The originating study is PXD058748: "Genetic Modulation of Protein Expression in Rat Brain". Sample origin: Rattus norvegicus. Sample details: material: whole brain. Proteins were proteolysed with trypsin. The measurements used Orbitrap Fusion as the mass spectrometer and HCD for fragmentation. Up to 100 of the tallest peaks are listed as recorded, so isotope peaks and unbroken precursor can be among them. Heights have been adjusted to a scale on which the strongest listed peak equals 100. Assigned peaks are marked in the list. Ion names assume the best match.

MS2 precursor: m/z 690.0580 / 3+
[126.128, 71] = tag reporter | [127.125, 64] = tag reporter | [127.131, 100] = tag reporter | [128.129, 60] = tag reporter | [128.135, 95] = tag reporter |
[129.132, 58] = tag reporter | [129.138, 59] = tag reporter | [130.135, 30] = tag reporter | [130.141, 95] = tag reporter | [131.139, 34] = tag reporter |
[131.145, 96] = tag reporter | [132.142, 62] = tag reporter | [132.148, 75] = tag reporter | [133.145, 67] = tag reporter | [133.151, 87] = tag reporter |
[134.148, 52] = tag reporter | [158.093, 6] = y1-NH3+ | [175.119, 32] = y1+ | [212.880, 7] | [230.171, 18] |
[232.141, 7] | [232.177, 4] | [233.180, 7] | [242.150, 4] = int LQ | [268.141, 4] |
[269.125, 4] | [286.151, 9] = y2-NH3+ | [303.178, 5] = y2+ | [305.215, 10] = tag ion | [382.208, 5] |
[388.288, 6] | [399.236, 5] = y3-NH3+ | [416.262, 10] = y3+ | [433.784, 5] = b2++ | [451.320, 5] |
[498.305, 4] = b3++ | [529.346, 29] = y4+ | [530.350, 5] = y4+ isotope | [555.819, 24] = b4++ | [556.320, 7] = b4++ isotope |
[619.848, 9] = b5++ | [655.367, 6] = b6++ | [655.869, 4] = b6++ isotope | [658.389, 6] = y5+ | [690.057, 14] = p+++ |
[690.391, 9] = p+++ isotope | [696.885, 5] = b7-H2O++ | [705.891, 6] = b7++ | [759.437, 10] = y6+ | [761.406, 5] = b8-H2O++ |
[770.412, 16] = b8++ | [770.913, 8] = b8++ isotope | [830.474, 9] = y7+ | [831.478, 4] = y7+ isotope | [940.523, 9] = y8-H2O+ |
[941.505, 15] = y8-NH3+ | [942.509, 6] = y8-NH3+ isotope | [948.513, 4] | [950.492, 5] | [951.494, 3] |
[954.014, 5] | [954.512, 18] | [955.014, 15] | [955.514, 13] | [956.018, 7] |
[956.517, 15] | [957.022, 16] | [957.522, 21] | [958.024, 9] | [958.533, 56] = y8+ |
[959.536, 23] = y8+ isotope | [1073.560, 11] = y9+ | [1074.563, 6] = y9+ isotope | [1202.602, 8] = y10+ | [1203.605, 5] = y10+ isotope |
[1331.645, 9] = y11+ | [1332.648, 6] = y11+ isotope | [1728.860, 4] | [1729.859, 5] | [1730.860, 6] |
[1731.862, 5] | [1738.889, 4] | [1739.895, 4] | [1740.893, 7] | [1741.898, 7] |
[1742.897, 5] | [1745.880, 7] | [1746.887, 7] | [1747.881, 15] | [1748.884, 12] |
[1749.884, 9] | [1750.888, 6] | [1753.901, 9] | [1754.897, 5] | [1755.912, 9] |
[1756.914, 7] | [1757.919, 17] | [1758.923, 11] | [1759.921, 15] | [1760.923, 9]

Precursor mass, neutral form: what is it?
In daltons, 2067.152, from (m/z − 1.00728) × 3.

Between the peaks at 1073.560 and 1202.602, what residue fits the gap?
Gap of 129.042 observed, consistent with residue mass 129.043 for glutamate (E).

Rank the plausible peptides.
[TMTpro]-K[TMTpro]EEDQATEILQR
Confidence: very strong